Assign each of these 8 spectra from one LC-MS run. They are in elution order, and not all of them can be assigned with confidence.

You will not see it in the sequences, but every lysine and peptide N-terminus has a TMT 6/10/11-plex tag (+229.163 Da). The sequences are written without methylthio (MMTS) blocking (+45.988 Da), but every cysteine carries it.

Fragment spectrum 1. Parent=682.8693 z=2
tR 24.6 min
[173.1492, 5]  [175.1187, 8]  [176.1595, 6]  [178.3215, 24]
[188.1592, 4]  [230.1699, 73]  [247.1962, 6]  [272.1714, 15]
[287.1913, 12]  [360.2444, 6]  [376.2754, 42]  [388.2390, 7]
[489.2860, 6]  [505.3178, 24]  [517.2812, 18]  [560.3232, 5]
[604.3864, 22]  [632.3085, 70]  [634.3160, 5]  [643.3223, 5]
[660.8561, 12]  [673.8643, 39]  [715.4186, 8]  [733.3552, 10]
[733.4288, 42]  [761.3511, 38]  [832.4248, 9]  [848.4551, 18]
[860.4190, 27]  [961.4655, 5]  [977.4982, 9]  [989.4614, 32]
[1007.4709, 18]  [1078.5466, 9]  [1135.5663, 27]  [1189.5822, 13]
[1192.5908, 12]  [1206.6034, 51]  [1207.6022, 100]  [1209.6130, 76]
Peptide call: GTEDEVEK
Reliability: 0.98
Precursor error: +0.3 ppm
Species: Mus musculus
Order taken from the database: none
Ions assigned: 230.1699 cleaved tag; 287.1913 b1; 360.2444 a2; 376.2754 y1; 388.2390 b2; 489.2860 a3; 505.3178 y2; 517.2812 b3; 604.3864 y3; 632.3085 b4; 673.8643 parent-H2O^2; 715.4186 y4-H2O; 733.3552 a5; 733.4288 y4; 761.3511 b5; 832.4248 a6; 848.4551 y5; 860.4190 b6; 961.4655 a7; 977.4982 y6; 989.4614 b7; 1078.5466 y7

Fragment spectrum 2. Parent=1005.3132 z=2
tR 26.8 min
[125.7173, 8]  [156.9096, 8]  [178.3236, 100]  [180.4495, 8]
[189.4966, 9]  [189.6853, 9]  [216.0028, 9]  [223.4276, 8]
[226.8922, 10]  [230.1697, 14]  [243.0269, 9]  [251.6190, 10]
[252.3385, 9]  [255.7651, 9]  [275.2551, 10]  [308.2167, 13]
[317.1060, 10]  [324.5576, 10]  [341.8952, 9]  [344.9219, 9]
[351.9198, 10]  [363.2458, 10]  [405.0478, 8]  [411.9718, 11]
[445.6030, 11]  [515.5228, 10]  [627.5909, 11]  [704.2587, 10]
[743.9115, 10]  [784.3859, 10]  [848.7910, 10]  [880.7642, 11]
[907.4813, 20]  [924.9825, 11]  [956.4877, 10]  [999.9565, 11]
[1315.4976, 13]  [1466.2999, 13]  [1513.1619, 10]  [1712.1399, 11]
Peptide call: no peptide assigned

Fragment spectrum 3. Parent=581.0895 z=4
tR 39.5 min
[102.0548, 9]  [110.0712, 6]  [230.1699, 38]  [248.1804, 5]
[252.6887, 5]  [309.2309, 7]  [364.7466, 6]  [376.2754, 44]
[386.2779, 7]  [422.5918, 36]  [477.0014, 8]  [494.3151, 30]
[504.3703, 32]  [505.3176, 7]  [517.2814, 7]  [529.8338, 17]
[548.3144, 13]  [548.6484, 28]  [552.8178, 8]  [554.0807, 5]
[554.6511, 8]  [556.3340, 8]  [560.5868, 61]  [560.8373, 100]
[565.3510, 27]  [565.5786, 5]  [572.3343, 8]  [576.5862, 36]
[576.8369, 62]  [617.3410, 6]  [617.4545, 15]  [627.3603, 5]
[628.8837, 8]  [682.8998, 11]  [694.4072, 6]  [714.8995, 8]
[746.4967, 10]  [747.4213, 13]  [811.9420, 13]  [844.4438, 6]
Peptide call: no peptide assigned

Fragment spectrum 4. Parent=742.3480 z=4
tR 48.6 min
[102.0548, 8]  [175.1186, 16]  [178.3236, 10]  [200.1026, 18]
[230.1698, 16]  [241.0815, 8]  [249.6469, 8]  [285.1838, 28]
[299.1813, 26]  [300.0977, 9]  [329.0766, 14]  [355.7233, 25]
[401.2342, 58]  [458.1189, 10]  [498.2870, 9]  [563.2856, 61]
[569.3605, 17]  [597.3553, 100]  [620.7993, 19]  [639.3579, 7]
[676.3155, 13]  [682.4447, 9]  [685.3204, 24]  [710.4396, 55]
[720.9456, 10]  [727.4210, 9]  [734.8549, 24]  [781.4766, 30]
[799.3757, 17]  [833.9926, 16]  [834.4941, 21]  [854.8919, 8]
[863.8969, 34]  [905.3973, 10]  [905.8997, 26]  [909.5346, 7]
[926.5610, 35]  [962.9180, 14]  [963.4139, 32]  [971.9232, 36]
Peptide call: unidentified

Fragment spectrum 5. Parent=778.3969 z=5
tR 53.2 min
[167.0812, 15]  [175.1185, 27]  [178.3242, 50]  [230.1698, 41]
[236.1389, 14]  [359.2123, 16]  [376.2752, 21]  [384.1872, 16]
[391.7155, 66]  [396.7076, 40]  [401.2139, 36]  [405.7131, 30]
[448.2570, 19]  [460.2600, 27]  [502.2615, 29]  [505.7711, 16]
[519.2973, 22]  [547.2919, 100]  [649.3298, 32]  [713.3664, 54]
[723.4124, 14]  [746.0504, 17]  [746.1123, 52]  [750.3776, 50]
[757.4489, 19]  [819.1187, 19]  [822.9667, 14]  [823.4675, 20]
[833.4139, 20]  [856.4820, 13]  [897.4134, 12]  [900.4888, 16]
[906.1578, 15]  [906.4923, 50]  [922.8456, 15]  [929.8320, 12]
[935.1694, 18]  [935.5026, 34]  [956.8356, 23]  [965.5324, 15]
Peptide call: ETSPS[+79.9663]PLSPEVEHRKEPILPTQM[+15.9949]TFTPER
Reliability: 0.85
Precursor error: -2.6 ppm
Species: Mus musculus
Order taken from the database: P4-Q22, P27-E28
Ions assigned: 175.1185 y1; 230.1698 cleaved tag; 359.2123 b1; 384.1872 y3-NH3; 401.2139 y3; 460.2600 b2; 502.2615 y4; 519.2973 a3; 547.2919 b3; 649.3298 y5; 713.3664 b5-H3PO4; 750.3776 y6; 833.4139 y7-CH4SO; 897.4134 y7

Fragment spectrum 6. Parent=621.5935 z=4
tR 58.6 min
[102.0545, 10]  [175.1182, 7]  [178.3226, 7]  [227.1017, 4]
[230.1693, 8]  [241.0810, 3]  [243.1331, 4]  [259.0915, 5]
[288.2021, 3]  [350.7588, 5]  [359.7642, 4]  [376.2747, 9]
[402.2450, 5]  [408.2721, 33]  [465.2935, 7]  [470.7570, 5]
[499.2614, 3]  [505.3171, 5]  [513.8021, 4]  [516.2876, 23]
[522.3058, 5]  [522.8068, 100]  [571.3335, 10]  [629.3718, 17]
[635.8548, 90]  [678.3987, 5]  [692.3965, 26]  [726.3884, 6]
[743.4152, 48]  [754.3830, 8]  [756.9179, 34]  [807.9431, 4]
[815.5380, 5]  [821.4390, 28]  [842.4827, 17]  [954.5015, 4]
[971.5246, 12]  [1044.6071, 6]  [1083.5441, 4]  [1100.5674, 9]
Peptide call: no confident match

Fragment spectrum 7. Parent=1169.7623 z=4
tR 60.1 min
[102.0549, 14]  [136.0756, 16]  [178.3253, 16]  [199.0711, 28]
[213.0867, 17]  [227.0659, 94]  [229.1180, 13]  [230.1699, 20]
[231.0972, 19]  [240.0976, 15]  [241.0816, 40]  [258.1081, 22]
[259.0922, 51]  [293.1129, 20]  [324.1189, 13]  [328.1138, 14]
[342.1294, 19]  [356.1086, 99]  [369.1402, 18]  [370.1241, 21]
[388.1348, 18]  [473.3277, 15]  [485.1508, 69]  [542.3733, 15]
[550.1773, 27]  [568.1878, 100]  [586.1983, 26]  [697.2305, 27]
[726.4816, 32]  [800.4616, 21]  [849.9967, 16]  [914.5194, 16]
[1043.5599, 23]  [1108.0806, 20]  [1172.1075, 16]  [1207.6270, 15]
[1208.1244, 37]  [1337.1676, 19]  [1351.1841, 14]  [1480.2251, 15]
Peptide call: no confident match

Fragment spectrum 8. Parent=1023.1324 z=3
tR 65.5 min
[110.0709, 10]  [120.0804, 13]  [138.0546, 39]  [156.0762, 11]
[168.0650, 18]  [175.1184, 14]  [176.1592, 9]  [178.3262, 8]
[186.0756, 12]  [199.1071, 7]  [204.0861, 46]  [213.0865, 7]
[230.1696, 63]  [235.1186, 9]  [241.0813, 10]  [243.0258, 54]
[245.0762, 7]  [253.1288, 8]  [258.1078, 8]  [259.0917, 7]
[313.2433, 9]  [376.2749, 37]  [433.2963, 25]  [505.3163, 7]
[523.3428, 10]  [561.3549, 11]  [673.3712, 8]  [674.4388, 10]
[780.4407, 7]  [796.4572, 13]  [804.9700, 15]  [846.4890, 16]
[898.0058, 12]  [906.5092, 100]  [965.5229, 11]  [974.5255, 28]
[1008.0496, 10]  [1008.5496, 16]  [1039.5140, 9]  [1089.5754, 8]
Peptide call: unknown

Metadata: The sample is from Mus musculus. Sample details: strain: C57BL/6J; material: quadriceps muscle; extract: TiO2 phosphopeptide enrichment (acetyl-lysine flow-through); sex: female; mixed groups: young, aged, aged + Corylin, pooled reference. The digesting enzyme was trypsin. Instrument = Orbitrap Fusion Lumos.